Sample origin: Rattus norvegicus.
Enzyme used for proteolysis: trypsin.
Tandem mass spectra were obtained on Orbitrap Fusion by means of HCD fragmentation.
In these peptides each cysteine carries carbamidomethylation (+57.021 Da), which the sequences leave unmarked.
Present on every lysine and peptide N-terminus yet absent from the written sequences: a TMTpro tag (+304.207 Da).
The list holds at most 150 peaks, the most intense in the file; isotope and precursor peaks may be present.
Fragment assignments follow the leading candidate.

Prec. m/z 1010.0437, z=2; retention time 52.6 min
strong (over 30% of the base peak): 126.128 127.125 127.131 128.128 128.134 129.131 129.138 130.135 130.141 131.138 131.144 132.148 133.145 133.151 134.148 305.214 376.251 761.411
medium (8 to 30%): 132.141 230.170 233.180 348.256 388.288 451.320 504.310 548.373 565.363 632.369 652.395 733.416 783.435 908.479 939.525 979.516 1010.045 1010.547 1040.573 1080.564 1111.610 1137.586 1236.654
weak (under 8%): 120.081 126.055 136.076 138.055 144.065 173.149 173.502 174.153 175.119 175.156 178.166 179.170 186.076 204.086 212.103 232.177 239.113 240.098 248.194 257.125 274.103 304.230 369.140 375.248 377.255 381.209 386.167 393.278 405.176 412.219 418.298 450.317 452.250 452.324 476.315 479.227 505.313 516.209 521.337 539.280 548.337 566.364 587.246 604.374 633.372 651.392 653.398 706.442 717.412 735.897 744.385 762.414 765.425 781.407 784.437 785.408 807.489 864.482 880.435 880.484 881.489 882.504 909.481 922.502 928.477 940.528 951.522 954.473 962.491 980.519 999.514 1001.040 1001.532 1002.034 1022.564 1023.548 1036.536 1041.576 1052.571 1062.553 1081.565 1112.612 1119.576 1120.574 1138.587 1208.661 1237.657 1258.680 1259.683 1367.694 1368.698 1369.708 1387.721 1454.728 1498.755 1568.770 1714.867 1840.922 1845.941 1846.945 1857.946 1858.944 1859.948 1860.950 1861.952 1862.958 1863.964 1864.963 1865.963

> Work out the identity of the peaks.
120.081 → imm(F)
126.128 → tag reporter
127.125 → tag reporter
127.131 → tag reporter
128.128 → tag reporter
128.134 → tag reporter
129.131 → tag reporter
129.138 → tag reporter
130.135 → tag reporter
130.141 → tag reporter
131.138 → tag reporter
131.144 → tag reporter
132.141 → tag reporter
132.148 → tag reporter
133.145 → tag reporter
133.151 → tag reporter
134.148 → tag reporter
257.125 → int(QQ)
305.214 → intact tag
348.256 → a1
376.251 → b1
377.255 → b1 iso1
386.167 → int(QQE)
405.176 → int(QEF)
451.320 → y1
452.324 → y1 iso1
476.315 → a2
504.310 → b2
505.313 → b2 iso1
548.337 → y2-NH3
565.363 → y2
566.364 → y2 iso1
604.374 → a3
632.369 → b3
633.372 → b3 iso1
652.395 → y3
653.398 → y3 iso1
733.416 → a4
744.385 → b4-NH3
761.411 → b4
762.414 → b4 iso1
765.425 → y4-H2O
783.435 → y4
784.437 → y4 iso1
880.484 → a5
881.489 → a5 iso1
882.504 → y5
908.479 → b5
909.481 → b5 iso1
922.502 → y6-NH3
939.525 → y6
940.528 → y6 iso1
951.522 → a6
962.491 → b6-NH3
979.516 → b6
980.519 → b6 iso1
1001.040 → p-H2O++
1001.532 → p-NH3++
1002.034 → p-NH3++ iso1
1010.045 → p++
1010.547 → p++ iso1
1022.564 → y7-H2O
1023.548 → y7-NH3
1040.573 → y7
1041.576 → y7 iso1
1052.571 → a7
1062.553 → b7-H2O
1080.564 → b7
1081.565 → b7 iso1
1111.610 → y8
1112.612 → y8 iso1
1119.576 → b8-H2O
1120.574 → b8-H2O iso1
1137.586 → b8
1138.587 → b8 iso1
1208.661 → a9
1236.654 → b9
1237.657 → b9 iso1
1258.680 → y9
1259.683 → y9 iso1
1367.694 → b10
1368.698 → b10 iso1
1369.708 → b10 iso2
1387.721 → y10
1454.728 → b11
1498.755 → y11-NH3
1568.770 → b12

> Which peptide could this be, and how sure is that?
{"AQQEFATGVMSNK": 0.99}

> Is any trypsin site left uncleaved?
Zero missed sites.

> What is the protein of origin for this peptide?
Secretory carrier-associated membrane protein 1 (Scamp1, P56603), residues 299 to 311.